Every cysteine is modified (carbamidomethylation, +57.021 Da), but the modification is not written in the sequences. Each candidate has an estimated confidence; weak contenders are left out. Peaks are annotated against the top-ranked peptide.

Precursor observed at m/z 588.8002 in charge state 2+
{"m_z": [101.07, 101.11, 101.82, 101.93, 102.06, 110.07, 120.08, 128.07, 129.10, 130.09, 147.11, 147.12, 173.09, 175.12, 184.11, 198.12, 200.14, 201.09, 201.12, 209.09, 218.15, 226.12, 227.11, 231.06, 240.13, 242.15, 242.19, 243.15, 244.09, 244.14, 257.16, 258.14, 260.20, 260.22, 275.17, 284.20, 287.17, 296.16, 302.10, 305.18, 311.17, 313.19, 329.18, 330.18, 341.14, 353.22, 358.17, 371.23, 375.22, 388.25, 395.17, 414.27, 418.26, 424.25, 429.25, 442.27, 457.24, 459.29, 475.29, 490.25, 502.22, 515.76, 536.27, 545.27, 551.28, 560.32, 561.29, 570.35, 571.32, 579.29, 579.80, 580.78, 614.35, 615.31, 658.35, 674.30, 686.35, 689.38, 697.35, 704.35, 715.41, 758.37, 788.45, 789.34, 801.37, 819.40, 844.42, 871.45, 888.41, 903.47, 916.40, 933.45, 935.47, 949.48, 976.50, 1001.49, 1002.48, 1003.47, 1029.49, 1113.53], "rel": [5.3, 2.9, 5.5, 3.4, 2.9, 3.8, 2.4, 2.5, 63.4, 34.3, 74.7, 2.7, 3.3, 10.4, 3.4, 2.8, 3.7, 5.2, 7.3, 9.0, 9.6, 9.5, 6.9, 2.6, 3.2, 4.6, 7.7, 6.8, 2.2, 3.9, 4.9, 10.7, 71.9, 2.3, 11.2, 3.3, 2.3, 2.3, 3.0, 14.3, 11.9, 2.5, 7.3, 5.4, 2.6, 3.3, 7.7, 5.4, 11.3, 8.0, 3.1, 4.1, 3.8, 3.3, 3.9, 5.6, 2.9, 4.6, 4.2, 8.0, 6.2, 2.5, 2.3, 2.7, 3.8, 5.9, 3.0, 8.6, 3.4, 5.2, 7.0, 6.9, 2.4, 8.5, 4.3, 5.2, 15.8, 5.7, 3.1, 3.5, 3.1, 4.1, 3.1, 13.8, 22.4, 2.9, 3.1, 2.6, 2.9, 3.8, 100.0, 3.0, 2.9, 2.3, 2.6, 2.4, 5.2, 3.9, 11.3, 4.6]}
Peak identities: 147.11 (y(1)+ +K); 260.20 (y(2)+ +L); 388.25 (y(3)+ +Q); 933.45 (y(8)+); 244.14 (b(2)+ +SR); 545.27 (b(5)+ +SDV); 674.30 (b(6)+ +E); 789.34 (b(7)+ +D); 395.17 (b(7)++); 129.10 (y(1)-H2O+); 130.09 (y(1)-NH3+); 242.19 (y(2)-H2O+); 371.23 (y(3)-NH3+); 536.27 (y(9)-H2O++); 227.11 (b(2)-NH3+); 579.80 (parent-H2O++); 101.07 (immonium Q); 101.11 (immonium K); 102.06 (immonium E)
Likeliest peptide: SRSDVEDQLK
Probability: 90%
Formula: C47H81N15O20 | Mass error: +6.5 ppm | Share of listed intensity explained: 38% | Bonds covered: 6 of 9 | Neutral mass: 1175.586 Da | Residues whose order the peaks leave open: S1-R2, S3-V5

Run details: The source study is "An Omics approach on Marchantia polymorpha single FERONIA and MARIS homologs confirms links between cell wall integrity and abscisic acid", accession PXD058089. The sample originates from Marchantia polymorpha. Experimental condition: run type: fraction series; material: thallus with rhizoids; pooled conditions: Tak-1, Tak-2, Mpfer-1, Mpmri-1; extract: strong cation exchange fractionation; fraction: SCX fraction 7. Enzyme used for proteolysis: trypsin. Fragmentation was carried out by HCD, with Q Exactive Plus as the instrument.